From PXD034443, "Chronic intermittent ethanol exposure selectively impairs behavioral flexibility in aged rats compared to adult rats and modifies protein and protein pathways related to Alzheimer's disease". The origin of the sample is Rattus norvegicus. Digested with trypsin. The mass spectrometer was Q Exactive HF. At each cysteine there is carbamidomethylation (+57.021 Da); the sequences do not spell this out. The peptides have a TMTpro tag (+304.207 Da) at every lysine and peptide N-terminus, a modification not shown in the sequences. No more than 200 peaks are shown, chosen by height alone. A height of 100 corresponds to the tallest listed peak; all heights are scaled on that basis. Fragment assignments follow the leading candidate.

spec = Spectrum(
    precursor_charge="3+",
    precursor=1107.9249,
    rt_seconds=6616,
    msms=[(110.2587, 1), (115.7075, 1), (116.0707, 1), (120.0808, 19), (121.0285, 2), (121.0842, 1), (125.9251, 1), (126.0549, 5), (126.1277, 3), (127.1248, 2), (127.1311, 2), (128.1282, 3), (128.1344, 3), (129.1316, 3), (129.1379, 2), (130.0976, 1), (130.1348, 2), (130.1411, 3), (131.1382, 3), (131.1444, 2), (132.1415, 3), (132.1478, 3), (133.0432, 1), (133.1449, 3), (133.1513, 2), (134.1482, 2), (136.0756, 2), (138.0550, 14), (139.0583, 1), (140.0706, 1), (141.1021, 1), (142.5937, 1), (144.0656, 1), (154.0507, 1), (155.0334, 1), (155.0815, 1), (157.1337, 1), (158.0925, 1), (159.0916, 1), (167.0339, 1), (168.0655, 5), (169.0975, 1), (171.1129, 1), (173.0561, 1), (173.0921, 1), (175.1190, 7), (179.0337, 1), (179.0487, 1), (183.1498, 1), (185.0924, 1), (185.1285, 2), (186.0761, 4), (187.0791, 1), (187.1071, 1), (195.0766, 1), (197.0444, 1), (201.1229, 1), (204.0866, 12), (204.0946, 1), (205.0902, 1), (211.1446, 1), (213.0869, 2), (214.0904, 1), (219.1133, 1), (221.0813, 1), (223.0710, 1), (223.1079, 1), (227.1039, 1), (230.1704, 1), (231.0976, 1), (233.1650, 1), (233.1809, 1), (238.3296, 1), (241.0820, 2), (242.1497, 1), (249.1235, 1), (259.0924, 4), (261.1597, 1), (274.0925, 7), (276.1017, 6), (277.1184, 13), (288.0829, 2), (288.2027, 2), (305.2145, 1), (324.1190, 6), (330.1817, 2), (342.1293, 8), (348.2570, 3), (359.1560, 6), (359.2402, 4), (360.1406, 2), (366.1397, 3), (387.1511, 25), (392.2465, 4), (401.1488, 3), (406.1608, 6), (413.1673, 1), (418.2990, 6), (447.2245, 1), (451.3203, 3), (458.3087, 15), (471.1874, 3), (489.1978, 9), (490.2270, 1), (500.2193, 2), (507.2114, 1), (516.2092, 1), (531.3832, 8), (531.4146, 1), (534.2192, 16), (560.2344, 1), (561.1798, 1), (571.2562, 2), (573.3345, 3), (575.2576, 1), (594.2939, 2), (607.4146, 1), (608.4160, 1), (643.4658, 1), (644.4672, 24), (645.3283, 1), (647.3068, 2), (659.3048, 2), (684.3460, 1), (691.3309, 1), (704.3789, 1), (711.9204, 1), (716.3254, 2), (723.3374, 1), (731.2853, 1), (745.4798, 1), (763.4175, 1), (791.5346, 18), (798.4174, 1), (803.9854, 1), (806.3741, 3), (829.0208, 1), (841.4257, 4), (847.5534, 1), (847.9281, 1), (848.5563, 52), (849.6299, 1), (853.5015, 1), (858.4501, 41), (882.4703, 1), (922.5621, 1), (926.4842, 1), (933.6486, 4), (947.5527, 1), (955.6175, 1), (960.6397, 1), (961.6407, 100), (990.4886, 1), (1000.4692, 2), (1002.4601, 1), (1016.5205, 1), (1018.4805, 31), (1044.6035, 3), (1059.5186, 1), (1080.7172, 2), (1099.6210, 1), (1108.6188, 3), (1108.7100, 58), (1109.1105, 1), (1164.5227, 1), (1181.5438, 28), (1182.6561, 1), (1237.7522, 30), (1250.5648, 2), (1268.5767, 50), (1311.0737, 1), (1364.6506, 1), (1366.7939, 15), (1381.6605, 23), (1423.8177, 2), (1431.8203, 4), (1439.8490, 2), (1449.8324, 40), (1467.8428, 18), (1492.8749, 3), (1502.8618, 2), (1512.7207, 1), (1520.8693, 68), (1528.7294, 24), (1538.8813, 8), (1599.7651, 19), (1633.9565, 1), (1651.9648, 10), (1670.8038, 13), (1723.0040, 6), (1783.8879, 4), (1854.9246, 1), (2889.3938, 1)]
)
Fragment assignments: 175.1190 -> y1+, 288.2027 -> y2+, 359.2402 -> y3+, 458.3087 -> y4+, 573.3345 -> y5+, 704.3789 -> y6+, 858.4501 -> y8+, 1018.4805 -> y9+, 1181.5438 -> y10+, 1268.5767 -> y11+, 1381.6605 -> y12+, 691.3309 -> y12++, 1528.7294 -> y13+, 1599.7651 -> y14+, 1670.8038 -> y15+, 1783.8879 -> y16+, 1854.9246 -> y17+, 418.2990 -> b1+, 531.3832 -> b2+, 644.4672 -> b3+, 791.5346 -> b4+, 848.5563 -> b5+, 961.6407 -> b6+, 1237.7522 -> b8+, 1366.7939 -> b9+, 1467.8428 -> b10+, 1538.8813 -> b11+, 1651.9648 -> b12+, 1723.0040 -> b13+, 158.0925 -> y1-NH3+, 841.4257 -> y8-NH3+, 1000.4692 -> y9-H2O+, 1164.5227 -> y10-NH3+, 1250.5648 -> y11-H2O+, 1449.8324 -> b10-H2O+, 1520.8693 -> b11-H2O+, 1633.9565 -> b12-H2O+, 933.6486 -> a6+, 1439.8490 -> a10+, 155.0815 -> int PG, 157.1337 -> int AL-CO, 171.1129 -> int GL, 173.0921 -> int TA, 185.1285 -> int AL, 201.1229 -> int LS, 213.0869 -> int ET-H2O, 219.1133 -> int AF, 231.0976 -> int ET, 233.1650 -> int IF-CO, 241.0820 -> int EE-H2O, 249.1235 -> int FE-CO, 259.0924 -> int EE, 261.1597 -> int IF, 277.1184 -> int FE, 342.1293 -> int EET-H2O, 360.1406 -> int EET, 401.1488 -> int PGMD, 406.1608 -> int FEE, 447.2245 -> int GLFE, 500.2193 -> int PGMDV, 507.2114 -> int FEET, 571.2562 -> int PGMDVA, 120.0808 -> imm F, 133.0432 -> imm C(cam), 136.0756 -> imm Y, 305.2145 -> cleaved tag, 126.1277 -> tag reporter, 127.1248 -> tag reporter, 127.1311 -> tag reporter, 128.1282 -> tag reporter, 128.1344 -> tag reporter, 129.1316 -> tag reporter, 129.1379 -> tag reporter, 130.1348 -> tag reporter, 130.1411 -> tag reporter, 131.1382 -> tag reporter, 131.1444 -> tag reporter, 132.1415 -> tag reporter, 132.1478 -> tag reporter, 133.1449 -> tag reporter, 133.1513 -> tag reporter, 134.1482 -> tag reporter, 121.0842 -> imm F M+1, 214.0904 -> int ET-H2O M+1
Top candidate: ILIFGLFEETALAAFLSYCPGMDVALR
How sure: 0.99
Modifications: only the fixed ones
Chemical formula: C149[13C]7H242N32[15N]2O41S2
Precursor error: +0.5 ppm
Intensity explained: 75%
Cleavages seen: 24 of 26
From protein: Sodium/potassium-transporting ATPase subunit alpha-3 (Atp1a3, P06687)
Residues: 943-969